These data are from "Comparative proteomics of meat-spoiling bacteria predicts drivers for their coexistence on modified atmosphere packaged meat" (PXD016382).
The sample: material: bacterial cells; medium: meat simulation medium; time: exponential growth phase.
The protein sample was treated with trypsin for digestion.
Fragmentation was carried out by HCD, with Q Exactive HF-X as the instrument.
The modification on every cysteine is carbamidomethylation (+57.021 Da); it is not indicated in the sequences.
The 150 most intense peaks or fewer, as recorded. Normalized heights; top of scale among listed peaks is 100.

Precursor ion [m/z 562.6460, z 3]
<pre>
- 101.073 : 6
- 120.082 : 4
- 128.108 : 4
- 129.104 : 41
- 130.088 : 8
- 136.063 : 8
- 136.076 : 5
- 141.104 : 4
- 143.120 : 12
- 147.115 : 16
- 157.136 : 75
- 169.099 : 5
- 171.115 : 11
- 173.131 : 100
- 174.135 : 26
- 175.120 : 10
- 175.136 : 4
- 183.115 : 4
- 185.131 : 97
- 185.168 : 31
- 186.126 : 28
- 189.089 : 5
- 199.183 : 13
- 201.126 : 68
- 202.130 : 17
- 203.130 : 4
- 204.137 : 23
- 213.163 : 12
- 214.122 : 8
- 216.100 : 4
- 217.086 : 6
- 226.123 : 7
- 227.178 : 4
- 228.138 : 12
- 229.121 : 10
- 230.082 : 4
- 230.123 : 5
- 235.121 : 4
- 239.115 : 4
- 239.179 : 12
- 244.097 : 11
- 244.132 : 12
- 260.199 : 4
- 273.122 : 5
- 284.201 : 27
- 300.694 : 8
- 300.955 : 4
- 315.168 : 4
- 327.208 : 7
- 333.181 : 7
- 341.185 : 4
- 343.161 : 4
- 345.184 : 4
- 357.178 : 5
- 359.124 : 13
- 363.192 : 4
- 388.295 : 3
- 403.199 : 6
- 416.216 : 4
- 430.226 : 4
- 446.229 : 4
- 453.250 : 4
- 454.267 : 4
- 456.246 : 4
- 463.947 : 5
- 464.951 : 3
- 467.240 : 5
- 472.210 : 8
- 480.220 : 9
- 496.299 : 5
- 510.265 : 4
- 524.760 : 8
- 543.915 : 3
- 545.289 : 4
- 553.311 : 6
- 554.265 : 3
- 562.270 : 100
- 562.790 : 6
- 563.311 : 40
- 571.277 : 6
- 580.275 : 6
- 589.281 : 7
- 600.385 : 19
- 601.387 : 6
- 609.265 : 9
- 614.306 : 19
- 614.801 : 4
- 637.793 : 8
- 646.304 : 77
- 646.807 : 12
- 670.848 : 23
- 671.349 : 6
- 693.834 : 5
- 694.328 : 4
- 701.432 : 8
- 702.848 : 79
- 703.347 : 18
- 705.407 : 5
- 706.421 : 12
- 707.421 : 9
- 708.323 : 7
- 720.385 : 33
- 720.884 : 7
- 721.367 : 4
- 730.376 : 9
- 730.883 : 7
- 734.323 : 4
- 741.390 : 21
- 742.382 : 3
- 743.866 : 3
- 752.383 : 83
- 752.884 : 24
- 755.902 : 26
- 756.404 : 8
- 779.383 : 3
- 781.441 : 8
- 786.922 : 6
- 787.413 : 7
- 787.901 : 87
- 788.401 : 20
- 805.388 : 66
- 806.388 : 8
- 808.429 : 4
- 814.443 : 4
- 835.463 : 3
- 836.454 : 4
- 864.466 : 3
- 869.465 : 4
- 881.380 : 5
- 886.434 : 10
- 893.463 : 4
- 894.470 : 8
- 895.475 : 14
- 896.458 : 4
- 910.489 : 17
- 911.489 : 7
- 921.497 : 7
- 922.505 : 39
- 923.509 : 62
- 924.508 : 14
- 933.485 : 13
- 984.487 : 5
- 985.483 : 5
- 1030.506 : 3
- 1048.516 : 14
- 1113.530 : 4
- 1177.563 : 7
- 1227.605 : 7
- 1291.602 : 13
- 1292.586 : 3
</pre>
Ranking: {"ILDKEGN[+0.9840]DVTPDKLK": "leaning"}
Explained peaks:
- y1 +K, 147.115
- y2 +L, 260.199
- y3 +K, 388.295
- y5 +PD, 600.385
- y5^2+, 300.694
- y6 +T, 701.432
- y13^2+, 730.376
- y14^2+ +L, 786.922
- b2 +IL, 227.178
- b8, 886.434
- b9 +V, 985.483
- y1-H2O, 129.104
- y1-NH3, 130.088
- y13-H2O^2+, 721.367
- a2, 199.183
- y5 13C, 601.387
- y13^2+ 13C, 730.883